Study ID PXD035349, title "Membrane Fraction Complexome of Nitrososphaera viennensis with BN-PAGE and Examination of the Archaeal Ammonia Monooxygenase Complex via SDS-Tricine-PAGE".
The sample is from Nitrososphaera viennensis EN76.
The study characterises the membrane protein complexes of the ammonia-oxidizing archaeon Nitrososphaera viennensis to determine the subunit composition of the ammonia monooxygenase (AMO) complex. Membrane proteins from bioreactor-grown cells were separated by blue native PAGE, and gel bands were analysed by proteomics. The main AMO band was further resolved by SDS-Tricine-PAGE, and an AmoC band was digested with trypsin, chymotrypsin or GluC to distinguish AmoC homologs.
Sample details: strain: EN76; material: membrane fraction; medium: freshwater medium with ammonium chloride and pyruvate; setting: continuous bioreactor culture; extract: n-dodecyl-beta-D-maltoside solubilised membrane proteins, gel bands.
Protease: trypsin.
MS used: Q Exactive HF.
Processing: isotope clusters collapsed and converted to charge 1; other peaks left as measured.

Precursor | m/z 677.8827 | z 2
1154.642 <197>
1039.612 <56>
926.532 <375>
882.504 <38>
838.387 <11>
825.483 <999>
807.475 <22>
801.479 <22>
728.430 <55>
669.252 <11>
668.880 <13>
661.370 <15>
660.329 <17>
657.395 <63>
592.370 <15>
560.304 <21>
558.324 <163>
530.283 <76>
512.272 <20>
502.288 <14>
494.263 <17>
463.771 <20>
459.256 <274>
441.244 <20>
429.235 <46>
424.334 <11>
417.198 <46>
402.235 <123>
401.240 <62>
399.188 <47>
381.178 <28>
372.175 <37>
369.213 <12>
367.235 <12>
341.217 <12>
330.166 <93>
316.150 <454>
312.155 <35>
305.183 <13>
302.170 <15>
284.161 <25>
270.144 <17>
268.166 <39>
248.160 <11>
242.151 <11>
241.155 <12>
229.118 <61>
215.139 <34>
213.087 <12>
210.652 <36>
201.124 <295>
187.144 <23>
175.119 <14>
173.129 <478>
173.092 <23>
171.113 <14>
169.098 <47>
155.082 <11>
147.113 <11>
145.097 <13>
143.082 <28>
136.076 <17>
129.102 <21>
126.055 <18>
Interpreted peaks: 147.113 [y1]; 248.160 [y2]; 305.183 [y3]; 402.235 [y4]; 459.256 [y5]; 558.324 [y6]; 657.395 [y7]; 728.430 [y8]; 825.483 [y9]; 926.532 [y10]; 463.771 [y10++]; 1039.612 [y11]; 1154.642 [y12]; 201.124 [b2]; 316.150 [b3]; 429.235 [b4]; 530.283 [b5]; 129.102 [y1-H2O]; 441.244 [y5-H2O]; 807.475 [y9-H2O]; 512.272 [b5-H2O]; 173.129 [a2]; 401.240 [a4]; 502.288 [a5]; 668.880 [precursor-H2O++]; 155.082 [int(GP)]; 169.098 [int(PA)]; 171.113 [int(AV)]; 187.144 [int(IT-CO)]; 215.139 [int(IT)]; 229.118 [int(ID)]; 268.166 [int(PAV)]; 270.144 [int(TPA)]; 312.155 [int(DIT-H2O)]; 330.166 [int(DIT)]; 367.235 [int(PAVV)]; 369.213 [int(TPAV)]
First choice: SIDITPAVVGPGTK (0.99)
Mods: none
Precursor mass error: +0.3 ppm
Explained intensity: 88%
Backbone bonds with an ion: 12 of 13
Organism: Nitrososphaera viennensis